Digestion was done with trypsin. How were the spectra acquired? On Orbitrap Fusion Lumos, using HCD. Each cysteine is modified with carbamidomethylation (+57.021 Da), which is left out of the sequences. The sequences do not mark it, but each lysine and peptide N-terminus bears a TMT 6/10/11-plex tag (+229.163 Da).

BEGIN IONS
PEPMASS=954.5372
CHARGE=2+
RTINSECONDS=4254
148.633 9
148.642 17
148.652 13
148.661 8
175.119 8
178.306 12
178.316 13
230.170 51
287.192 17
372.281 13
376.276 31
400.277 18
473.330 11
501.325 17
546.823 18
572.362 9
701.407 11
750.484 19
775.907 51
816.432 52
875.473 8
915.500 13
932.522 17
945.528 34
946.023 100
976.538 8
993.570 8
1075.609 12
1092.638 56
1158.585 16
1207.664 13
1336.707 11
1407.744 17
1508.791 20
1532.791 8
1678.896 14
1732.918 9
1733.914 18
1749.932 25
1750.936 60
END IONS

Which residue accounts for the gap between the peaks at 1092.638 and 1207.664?
Here the gap is 115.026, a match for aspartate (D) with its residue mass of 115.027.

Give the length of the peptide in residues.
Number of residues: 13.

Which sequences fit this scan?
GLTAEDVNEAFRK, very high, 99%

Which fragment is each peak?
intact tag: 230.17
b1: 287.19
a2: 372.28
y1: 376.28
b2: 400.28
a3: 473.33
b3: 501.33
y7^2: 546.82
b4: 572.36
b5: 701.41
y4: 750.48
b6: 816.43
b7: 915.50
p-H2O^2: 945.53
p-NH3^2: 946.02
y6-NH3: 976.54
y6: 993.57
y7-NH3: 1075.61
y7: 1092.64
b9: 1158.59
y8: 1207.66
y9: 1336.71
y10: 1407.74
y11: 1508.79
b12: 1532.79

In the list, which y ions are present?
y1, y4, y6, y7, y8, y9, y10 and y11.